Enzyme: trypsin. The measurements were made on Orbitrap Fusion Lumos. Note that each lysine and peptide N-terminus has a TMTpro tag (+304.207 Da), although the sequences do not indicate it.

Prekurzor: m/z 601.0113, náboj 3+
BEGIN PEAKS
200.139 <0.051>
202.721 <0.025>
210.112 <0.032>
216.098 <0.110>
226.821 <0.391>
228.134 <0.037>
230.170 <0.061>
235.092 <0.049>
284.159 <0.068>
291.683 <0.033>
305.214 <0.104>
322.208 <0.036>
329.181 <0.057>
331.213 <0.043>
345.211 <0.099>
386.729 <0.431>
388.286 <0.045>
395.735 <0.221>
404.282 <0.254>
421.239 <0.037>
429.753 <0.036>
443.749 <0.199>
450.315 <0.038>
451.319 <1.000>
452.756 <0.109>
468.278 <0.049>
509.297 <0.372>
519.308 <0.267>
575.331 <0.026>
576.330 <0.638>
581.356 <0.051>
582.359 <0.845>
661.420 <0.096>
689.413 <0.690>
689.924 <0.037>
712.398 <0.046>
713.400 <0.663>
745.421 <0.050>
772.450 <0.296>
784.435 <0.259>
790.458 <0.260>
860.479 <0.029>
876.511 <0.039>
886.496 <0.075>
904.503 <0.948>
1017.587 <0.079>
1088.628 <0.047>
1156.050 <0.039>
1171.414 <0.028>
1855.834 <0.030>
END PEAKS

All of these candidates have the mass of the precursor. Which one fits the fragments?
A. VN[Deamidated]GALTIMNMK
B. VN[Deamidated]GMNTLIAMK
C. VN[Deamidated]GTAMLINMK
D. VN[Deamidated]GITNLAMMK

D; VN[Deamidated]GITNLAMMK. Per candidate, the matched b and y ions number 6 for A, 6 for B, 6 for C and 13 for D.

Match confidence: 0.99
Fragment matches: 451.319 -> y1, 904.503 -> b6, 582.359 -> y2, 689.413 -> b4, 713.400 -> y3, 576.330 -> b3, 772.450 -> b5-H2O, 519.308 -> b2, 790.458 -> b5, 784.435 -> y4, 404.282 -> b1, 216.098 -> internal-TN, 305.214 -> tag ion, 661.420 -> a4, 1017.587 -> b7, 886.496 -> b6-H2O, 329.181 -> internal-ITN, 200.139 -> internal-NL-CO, 1088.628 -> b8, 876.511 -> a6, 228.134 -> internal-NL, 291.683 -> y2^2